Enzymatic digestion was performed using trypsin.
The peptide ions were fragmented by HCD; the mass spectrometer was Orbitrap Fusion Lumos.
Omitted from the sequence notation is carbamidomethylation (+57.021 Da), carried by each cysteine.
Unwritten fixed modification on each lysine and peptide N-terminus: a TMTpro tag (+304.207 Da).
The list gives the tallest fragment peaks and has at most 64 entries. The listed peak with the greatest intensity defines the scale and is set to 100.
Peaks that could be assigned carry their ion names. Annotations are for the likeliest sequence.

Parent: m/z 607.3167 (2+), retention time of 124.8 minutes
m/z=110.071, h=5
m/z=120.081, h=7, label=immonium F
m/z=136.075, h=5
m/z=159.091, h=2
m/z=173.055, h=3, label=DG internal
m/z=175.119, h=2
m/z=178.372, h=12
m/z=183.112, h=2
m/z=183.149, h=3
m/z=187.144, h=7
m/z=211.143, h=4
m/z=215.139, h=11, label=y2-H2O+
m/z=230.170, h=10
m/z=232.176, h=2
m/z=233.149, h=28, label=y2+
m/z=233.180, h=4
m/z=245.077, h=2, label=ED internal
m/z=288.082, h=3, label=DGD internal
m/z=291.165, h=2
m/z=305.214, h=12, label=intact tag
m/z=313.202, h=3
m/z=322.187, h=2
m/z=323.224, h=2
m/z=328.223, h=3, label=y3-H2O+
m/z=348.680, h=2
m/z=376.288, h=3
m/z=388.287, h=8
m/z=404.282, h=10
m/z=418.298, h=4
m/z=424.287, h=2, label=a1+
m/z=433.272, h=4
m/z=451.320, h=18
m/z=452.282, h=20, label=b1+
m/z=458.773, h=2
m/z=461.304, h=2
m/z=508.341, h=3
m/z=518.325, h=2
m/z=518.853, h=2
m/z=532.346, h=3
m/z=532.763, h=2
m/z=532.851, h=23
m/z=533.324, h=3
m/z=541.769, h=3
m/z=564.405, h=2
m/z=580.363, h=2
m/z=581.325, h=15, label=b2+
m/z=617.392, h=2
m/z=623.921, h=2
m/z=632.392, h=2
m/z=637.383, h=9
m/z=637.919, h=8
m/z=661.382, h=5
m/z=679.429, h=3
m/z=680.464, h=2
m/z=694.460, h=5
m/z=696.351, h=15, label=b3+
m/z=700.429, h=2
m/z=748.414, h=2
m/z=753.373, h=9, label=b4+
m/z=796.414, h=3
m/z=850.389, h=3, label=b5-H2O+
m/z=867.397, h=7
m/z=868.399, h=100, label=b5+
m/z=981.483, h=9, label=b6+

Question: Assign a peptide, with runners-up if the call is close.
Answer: FEDGDLTL 99%

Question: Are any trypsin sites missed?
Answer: No site was missed.

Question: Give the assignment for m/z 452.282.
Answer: For m/z 452.282, the assignment is b1+: the first residue (F), charge 1+.

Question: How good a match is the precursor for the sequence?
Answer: The computed m/z is 607.3172; the error is therefore -0.8 ppm.